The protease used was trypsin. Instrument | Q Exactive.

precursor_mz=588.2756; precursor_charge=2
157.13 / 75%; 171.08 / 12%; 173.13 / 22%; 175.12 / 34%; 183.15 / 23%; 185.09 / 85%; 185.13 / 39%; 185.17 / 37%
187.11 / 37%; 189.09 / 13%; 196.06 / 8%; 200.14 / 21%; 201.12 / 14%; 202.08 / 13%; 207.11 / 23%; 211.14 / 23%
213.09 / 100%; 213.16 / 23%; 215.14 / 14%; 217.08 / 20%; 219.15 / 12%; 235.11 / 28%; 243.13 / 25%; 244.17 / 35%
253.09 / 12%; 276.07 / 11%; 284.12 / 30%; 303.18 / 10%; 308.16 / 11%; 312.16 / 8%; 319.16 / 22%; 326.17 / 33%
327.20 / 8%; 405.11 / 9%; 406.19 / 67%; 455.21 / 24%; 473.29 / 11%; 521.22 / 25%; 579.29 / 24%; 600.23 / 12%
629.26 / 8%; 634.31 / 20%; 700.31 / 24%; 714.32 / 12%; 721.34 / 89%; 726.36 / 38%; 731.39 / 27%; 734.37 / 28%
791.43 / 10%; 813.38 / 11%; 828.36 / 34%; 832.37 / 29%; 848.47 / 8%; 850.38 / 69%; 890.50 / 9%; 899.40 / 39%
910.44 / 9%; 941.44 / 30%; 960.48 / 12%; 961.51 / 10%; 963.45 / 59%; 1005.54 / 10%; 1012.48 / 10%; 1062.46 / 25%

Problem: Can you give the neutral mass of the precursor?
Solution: 1174.537 Da, found by subtracting 1.00728 from the m/z and multiplying the difference by 2.

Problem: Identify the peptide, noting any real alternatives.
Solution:
#1 DPLESIDSGDK	confident

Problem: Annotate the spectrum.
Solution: 213.09 (b2), 721.34 (y7), 185.09 (a2), 850.38 (y8), 406.19 (y4), 326.17 (b3), 832.37 (y8-H2O), 521.22 (y5), 455.21 (b4), 319.16 (y3), 634.31 (y6), 308.16 (b3-H2O)

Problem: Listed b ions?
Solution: b2, b3 and b4.